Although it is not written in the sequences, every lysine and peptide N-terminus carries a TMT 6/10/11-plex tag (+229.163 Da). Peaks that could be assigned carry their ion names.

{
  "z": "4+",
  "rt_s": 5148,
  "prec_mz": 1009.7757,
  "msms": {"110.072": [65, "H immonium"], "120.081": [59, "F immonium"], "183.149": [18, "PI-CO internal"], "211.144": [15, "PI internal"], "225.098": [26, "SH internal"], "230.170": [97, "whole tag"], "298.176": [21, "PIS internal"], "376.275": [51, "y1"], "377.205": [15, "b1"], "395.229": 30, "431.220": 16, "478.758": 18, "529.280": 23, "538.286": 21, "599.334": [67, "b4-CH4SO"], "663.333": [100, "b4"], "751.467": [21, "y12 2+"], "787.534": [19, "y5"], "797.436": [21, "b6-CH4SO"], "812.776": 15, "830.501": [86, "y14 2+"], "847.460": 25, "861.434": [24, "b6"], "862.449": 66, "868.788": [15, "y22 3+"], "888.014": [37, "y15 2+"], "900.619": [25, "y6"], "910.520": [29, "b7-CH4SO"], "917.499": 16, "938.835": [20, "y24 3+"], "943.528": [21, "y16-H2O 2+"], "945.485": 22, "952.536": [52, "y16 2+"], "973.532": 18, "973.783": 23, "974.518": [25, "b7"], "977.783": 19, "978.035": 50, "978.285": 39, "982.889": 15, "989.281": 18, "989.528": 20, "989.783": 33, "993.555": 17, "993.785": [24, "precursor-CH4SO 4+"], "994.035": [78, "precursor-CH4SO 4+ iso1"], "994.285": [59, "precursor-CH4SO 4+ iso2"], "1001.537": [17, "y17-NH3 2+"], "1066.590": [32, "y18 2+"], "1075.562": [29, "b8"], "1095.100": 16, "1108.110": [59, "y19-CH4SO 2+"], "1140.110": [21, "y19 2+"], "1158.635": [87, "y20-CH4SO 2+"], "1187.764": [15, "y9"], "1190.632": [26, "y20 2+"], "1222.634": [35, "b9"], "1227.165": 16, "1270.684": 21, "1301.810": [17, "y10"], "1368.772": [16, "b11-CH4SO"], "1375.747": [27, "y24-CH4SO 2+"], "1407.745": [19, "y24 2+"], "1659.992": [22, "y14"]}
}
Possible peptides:
1) M[Oxidation]TGQPTITFPISHTM[Oxidation]LDEDGTSLNSSILAALRK	confident
Modifications: oxidation on M1 and oxidation on M15
Molecular formula: C169[13C]8H293N43[15N]2O57S2
Error: -8.1 ppm
Intensity explained: 73%
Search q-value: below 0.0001
Protein match: Phosphorylase b kinase regulatory subunit (PHKA1, A0A3Q2IC82)
Location: 556-588
Organism: Equus caballus
Neutral mass: 4035.074 Da
Stretches of unproven order: T2-Q4, P5-T6, P10-I11, S12-H13, L16-D17, G20-T21, S22-L23, S25-I27, A29-R32

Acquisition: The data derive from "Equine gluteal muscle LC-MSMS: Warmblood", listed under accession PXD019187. Sample species: Equus caballus. Sample conditions: strain: Warmblood; material: gluteus medius muscle; mixed groups: myofibrillar myopathy and control horses in one TMT10 set; extract: RIPA buffer protein extract, tryptic peptides. Protein digestion was performed with trypsin. The spectra were recorded on Q Exactive HF.